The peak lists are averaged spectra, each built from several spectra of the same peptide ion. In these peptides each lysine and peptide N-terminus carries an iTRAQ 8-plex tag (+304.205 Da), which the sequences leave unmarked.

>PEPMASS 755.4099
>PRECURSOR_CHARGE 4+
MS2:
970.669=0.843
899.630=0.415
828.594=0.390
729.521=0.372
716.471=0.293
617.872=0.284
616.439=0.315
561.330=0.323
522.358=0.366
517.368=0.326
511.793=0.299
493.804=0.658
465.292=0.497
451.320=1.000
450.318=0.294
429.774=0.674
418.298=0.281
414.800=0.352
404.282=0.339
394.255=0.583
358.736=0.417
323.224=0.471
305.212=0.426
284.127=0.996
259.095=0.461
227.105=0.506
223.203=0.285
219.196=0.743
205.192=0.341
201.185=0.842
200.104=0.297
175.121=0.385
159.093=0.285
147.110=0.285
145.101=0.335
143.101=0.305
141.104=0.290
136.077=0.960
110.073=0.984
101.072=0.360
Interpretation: GALIGAAAGAALGGGVGYYMDVQEAK
How sure: 60%
Competing matches: other, 40%
What each peak is:
| m/z | ion |
|---|---|
| 101.072 | immonium Q |
| 136.077 | immonium Y |
| 305.212 | tag ion |
| 451.320 | y1 |
| 522.358 | y2 |
| 716.471 | b5 |

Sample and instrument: The sample was prepared from Escherichia coli. Fragmentation technique: HCD.